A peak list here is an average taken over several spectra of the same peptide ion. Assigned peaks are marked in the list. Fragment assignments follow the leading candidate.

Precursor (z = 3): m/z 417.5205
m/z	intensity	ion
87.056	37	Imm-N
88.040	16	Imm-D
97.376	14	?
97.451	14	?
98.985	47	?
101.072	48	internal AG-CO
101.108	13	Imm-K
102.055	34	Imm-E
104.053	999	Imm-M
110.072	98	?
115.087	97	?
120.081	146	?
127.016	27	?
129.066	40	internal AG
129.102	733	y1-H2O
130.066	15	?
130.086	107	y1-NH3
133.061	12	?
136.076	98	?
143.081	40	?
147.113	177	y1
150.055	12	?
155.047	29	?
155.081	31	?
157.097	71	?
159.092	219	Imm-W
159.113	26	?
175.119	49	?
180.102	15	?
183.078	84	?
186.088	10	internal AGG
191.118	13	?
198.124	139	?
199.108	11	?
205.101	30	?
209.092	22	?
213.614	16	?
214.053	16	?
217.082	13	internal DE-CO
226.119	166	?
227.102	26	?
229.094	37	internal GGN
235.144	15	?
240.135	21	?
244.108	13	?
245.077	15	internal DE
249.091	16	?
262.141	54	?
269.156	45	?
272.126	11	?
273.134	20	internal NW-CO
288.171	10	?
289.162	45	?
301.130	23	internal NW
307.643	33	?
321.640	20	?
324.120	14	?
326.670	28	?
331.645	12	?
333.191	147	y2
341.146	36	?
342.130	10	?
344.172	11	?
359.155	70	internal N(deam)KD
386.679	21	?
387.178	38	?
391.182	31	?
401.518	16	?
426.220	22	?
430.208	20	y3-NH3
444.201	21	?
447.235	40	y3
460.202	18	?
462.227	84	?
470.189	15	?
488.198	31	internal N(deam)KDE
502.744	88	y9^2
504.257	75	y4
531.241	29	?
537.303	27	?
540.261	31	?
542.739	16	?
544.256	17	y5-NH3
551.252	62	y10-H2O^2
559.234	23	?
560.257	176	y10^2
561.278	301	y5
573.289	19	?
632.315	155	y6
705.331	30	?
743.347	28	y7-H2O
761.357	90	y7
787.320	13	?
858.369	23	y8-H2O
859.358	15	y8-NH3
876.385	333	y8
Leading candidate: MN(deam)KDEAGGNWK, firm, 99%
Molecular formula: C52H79N15O19S
Monoisotopic mass: 1249.5397 Da
Share of listed intensity explained: 66%
Backbone bonds with an ion: 10 of 10
Protein match: UPF0337 protein YjbJ (yjbJ, P68206)
Location: 1-11
Taxon: Escherichia coli

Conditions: The specimen is from Escherichia coli. Fragmentation by HCD.